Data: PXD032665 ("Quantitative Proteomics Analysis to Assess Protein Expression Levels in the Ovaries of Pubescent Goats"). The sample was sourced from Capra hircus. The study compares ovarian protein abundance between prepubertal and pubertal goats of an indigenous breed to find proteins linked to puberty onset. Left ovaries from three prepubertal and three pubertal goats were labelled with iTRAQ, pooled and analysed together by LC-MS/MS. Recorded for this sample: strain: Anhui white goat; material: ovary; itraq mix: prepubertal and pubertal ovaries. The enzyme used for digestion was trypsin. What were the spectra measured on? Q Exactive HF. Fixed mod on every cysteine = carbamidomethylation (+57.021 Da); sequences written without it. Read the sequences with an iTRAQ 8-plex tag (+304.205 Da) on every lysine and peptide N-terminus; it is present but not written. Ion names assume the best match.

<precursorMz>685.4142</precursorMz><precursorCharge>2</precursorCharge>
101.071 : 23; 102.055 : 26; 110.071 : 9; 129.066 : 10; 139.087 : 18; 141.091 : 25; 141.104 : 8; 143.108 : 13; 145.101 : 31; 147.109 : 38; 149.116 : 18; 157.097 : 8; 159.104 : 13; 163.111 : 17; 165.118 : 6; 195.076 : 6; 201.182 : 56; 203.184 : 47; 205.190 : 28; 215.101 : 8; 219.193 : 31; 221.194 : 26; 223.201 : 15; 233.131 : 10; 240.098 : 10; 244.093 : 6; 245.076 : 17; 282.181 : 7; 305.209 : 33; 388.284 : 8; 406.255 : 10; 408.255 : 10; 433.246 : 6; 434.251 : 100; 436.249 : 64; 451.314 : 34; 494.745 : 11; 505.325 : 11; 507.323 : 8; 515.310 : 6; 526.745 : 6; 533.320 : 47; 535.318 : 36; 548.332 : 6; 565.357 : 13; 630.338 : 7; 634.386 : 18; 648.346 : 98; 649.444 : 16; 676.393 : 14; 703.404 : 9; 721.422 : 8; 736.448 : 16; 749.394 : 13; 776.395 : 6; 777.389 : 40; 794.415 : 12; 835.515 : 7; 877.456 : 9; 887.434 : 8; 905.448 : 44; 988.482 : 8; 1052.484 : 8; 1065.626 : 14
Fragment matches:
451.314,y_1
736.448,y_4
835.515,y_5
436.249,b_1
535.318,b_2
634.386,b_3
721.422,b_4
703.404,b_4-H2O
408.255,a_1
507.323,a_2
305.209,cleaved tag
Peptide call: MVVSPTK
How sure: fairly confident
Molecular formula: C47[13C]14H108N14[15N]2O16S
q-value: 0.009
Neutral mass: 1368.814 Da
Residues the ladder does not order: P5-T6